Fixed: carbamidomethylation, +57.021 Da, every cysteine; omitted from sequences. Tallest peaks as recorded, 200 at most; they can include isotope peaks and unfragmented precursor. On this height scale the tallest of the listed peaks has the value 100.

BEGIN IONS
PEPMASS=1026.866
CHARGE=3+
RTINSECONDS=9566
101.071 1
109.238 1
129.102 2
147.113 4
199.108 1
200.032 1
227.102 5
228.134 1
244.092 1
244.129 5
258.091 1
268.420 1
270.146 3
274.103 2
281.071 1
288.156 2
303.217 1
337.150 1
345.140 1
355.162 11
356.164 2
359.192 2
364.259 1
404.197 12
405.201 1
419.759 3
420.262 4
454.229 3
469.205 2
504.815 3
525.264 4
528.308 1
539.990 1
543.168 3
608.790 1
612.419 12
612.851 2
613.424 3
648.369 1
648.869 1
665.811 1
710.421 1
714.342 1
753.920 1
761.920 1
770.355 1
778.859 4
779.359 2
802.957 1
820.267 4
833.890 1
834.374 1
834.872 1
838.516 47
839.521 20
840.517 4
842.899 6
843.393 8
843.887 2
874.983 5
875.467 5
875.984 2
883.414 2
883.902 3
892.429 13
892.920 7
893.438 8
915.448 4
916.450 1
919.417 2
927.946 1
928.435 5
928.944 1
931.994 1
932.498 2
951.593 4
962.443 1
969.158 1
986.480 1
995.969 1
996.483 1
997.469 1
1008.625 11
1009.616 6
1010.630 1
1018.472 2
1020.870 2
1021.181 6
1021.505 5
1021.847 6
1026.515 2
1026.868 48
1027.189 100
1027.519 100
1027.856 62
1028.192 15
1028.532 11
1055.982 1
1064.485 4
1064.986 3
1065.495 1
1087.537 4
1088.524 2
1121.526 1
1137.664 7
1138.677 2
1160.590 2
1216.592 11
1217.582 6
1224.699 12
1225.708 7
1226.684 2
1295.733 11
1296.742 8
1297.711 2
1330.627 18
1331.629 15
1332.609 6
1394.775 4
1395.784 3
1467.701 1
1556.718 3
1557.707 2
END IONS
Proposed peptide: SSLAEEAARATENPEQVASEGLPEPVLRK
Probability correct: 99%
Other candidates: n/a
PTMs: none
Calculated monoisotopic mass: 3077.5629 Da
Bond coverage: 19 of 28
From protein: Large ribosomal subunit protein uL4m (MRPL4, Q9BYD3)
Protein's organism: Homo sapiens
Observed mass: 3077.576 Da
Explained peaks: prec+++ 1026.868, y7 838.516, y7 iso1 839.521, b13 1330.627, b13 iso1 1331.629, b17++ 892.429, y5 612.419, y11 1224.699, y9 1008.625, internal-PEQ 355.162, y12 1295.733, b12 1216.592, b16++ iso1 843.393, y12 iso1 1296.742, y11 iso1 1225.708, y10 1137.664, b16++ 842.899, prec-NH3+++ 1021.181, internal-PE 227.102, y16++ 874.983, internal-PEQVA 525.264, b9 915.448, y13 1394.775, b11 1087.537, y1 147.113, y7 iso2 840.517, y8 951.593, b15++ 778.859, b21++ 1064.485, y9++ 504.815, b15 1556.718, y7++ 419.759, b17-NH3++ 883.902, y5 iso1 613.424, b21++ iso1 1064.986, y13 iso1 1395.784, internal-PEQV 454.229, b3-H2O 270.146, y11++ 612.851, prec-H2O+++ 1020.870, y10 iso1 1138.677, b3 288.156, internal-PEQ iso1 356.164, b17-H2O++ 883.414, b4 359.192, y17++ iso1 932.498, b18-NH3++ 919.417, y1-H2O 129.102, internal-NPEQ 469.205, b15++ iso1 779.359, internal-SEG 274.103, b10 986.480, imm(Q) 101.071, y17++ 931.994, y12++ iso1 648.869, b21++ iso2 1065.495, b21-NH3++ 1055.982, b16-NH3++ 834.374, internal-QV 228.134, b16-H2O++ 833.890, b14++ 714.342, b18++ 927.946, internal-PE-CO 199.108, b13++ 665.811, y12++ 648.369, b12++ 608.790, b16-NH3++ iso1 834.872, b9 iso1 916.450, internal-TEN 345.140, b19-H2O++ 962.443, internal-PEQ-H2O 337.150, internal-EN 244.092, b15-NH3++ 770.355, y2 303.217, y14++ 761.920

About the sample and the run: Species of origin: Homo sapiens. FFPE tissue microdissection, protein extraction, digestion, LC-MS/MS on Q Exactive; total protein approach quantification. Conditions of this sample: material: colorectal tissue, microdissected cells (FFPE); clinical group: cancer. Fragmentation technique: HCD.